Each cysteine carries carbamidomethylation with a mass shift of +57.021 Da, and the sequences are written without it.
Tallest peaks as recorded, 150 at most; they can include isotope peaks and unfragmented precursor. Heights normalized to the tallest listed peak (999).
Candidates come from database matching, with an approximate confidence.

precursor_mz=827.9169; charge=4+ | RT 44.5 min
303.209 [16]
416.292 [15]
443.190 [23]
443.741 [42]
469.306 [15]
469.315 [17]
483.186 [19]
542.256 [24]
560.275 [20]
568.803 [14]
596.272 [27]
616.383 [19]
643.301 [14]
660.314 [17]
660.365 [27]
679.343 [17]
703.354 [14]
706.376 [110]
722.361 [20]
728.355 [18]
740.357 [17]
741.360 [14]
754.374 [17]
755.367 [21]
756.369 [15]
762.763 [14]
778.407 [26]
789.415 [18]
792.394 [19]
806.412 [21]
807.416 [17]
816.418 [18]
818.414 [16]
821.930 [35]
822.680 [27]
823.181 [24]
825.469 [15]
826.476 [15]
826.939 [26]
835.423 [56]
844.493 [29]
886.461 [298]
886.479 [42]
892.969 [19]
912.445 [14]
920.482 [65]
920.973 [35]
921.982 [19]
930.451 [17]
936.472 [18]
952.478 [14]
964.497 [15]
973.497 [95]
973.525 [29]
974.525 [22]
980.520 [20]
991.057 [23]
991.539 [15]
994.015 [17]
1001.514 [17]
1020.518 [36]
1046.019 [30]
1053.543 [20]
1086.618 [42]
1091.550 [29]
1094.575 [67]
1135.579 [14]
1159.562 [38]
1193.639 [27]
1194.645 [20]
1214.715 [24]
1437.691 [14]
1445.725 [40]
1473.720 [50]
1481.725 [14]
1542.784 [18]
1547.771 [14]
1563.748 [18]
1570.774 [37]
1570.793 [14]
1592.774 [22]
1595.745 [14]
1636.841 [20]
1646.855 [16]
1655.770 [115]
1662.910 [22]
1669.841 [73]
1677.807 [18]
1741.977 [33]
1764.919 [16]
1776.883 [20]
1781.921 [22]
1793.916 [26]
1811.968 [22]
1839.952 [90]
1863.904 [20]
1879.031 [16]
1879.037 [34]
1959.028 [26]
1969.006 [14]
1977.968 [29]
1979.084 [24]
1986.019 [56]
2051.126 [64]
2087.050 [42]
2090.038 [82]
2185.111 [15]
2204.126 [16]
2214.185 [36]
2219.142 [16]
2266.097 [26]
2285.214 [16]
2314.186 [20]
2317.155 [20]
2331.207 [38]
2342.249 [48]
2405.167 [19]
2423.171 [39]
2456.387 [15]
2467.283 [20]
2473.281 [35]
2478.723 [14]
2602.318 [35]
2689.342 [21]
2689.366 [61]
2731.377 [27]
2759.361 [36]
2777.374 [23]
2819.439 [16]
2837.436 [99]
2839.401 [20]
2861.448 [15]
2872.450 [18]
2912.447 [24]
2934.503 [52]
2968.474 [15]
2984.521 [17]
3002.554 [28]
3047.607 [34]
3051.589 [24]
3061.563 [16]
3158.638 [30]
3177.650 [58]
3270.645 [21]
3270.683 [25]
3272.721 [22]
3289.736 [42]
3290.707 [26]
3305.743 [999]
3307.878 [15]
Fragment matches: 443.741 -> y8^2, 483.186 -> int(GFYD), 568.803 -> b10^2, 660.365 -> y6, 679.343 -> b6, 728.355 -> b13-H2O^2, 789.415 -> y7, 835.423 -> b15^2, 886.461 -> y8, 920.482 -> b17^2, 936.472 -> b8, 973.497 -> y9, 994.015 -> b18^2, 1159.562 -> y11, 1445.725 -> a13, 1473.720 -> b13, 1542.784 -> a14, 1570.774 -> b14, 1669.841 -> b15, 1764.919 -> b16-H2O, 1811.968 -> a17, 1839.952 -> b17, 1969.006 -> b18-H2O, 2405.167 -> b22-H2O, 2423.171 -> b22, 2759.361 -> y25, 2872.450 -> y26
Putative IDs:
* IADHLQ(deam)KESISSYPVLGFYDASPENTQVAK 0.80

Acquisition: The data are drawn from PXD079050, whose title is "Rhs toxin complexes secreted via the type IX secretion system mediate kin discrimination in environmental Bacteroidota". The biological material was derived from Chryseobacterium nematophagum. Conditions of this sample: material: culture supernatant (secreted proteins); genotype: wild type; time: overnight culture; extract: TCA precipitation. The digest was prepared with trypsin. The experiment used timsTOF HT as its mass spectrometer.